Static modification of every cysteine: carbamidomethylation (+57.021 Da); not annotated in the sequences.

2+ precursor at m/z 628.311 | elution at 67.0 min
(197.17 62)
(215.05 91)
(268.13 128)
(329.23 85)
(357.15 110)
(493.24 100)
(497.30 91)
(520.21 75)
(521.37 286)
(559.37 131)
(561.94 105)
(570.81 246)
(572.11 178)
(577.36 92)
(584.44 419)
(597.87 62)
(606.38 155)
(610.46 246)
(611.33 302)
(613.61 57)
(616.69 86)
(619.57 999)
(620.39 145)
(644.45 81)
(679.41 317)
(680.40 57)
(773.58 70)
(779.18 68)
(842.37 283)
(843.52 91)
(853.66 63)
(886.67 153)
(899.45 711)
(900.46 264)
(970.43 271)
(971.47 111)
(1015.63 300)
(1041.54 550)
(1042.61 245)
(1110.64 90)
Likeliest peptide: LTAAGYWNTMK (confident, 99%)
Modified residues: none | Matched intensity: 65% | Cleavages seen: 7 of 10 | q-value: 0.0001 | Precursor neutral mass: 1254.607 Da
Identified fragments: 197.17 [b2-H2O], 215.05 [b2], 268.13 [b3-H2O], 329.23 [a4], 357.15 [b4], 493.24 [y4], 521.37 [y9++], 559.37 [b6-H2O], 572.11 [y10++], 577.36 [b6], 619.57 [precursor-H2O++], 679.41 [y5], 680.40 [y5 iso1], 842.37 [y6], 843.52 [y6 iso1], 899.45 [y7], 900.46 [y7 iso1], 970.43 [y8], 971.47 [y8 iso1], 1041.54 [y9], 1042.61 [y9 iso1]

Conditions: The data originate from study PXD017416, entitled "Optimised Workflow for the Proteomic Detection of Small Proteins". Sample organism: Bacillus subtilis subsp. subtilis str. 168. The sample: strain: 168 trp+; material: cells; extract: trypsin digest; method: LTQ Orbitrap Elite, CID. The digest was prepared with trypsin. The technique used to fragment the peptides was CID. MS2 resolution: low (0.5 m/z tolerance).